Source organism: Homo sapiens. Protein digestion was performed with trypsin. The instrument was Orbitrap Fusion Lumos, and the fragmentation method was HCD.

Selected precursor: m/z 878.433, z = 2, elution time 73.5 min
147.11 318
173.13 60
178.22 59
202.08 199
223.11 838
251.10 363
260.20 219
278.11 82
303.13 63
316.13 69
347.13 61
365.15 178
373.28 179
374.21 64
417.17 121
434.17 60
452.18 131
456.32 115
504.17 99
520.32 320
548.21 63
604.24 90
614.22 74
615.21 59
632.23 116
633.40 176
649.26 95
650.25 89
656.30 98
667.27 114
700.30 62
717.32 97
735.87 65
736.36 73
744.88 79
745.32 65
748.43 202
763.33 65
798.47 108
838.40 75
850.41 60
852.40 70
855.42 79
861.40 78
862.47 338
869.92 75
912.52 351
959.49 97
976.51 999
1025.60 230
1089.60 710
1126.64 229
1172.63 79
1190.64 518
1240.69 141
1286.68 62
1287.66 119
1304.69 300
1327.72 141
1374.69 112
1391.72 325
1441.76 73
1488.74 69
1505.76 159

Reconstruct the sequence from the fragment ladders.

In neutral form, the 2+ precursor at m/z 878.433 has a mass of 1754.851 Da.

Starting from water plus a proton (19.018), the y series reads from the C-terminus:
y1 147.11: +128.09 = K
y2 260.20: +113.09 = L/I
y3 373.28: +113.08 = L/I
y4 520.32: +147.04 = M(+15.99)
y5 633.40: +113.08 = L/I
y6 748.43: +115.03 = D
y7 862.47: +114.04 = N
y8 976.51: +114.04 = N
y9 1089.60: +113.09 = L/I
y10 1190.64: +101.04 = T
y11 1304.69: +114.05 = N
y12 1391.72: +87.03 = S
y13 1505.76: +114.04 = N
Step from the last y ion to MH+: 250.10 = maybe S + Y; order not shown

Series: b; read from: N-terminus; start: a proton (1.007):
b2 251.10: +250.09 = maybe S + Y; order not shown
b3 365.15: +114.05 = N
b4 452.18: +87.03 = S
b6 667.27: +215.09 = maybe N + T, or Q + S; order not shown

Putting the steps together: [gap 250.09]NSNTLNNDLM[Oxidation]LLK. This is not a full sequence. Each L may be isoleucine.

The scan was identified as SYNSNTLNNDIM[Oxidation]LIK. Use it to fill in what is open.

SY weighs 250.095, for the gap of 250.09.
Total: 1754.851 Da calculated, 1754.851 Da from the precursor.

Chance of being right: 99%
Labelled peaks: y_1 147.11 | internal NS 202.08 | a_2 223.11 | b_2 251.10 | y_2 260.20 | internal YN 278.11 | internal SNT 303.13 | internal NSN 316.13 | b_3-H2O 347.13 | b_3 365.15 | y_3 373.28 | internal IM[Oxidation]L 374.21 | internal NSNT 417.17 | b_4-H2O 434.17 | b_4 452.18 | y_4-CH4SO 456.32 | y_4 520.32 | b_5-H2O 548.21 | y_5 633.40 | b_6-H2O 649.26 | b_6-NH3 650.25 | b_6 667.27 | y_13-NH3++ 744.88 | y_6 748.43 | b_7-NH3 763.33 | y_7-CH4SO 798.47 | y_7 862.47 | precursor-NH3++ 869.92 | y_8-CH4SO 912.52 | y_8-NH3 959.49 | y_8 976.51 | y_9-CH4SO 1025.60 | y_9 1089.60 | y_10-CH4SO 1126.64 | y_10-H2O 1172.63 | y_10 1190.64 | y_11-CH4SO 1240.69 | y_11-H2O 1286.68 | y_11-NH3 1287.66 | y_11 1304.69 | y_12-CH4SO 1327.72 | y_12-NH3 1374.69 | y_12 1391.72 | y_13-CH4SO 1441.76 | y_13-NH3 1488.74 | y_13 1505.76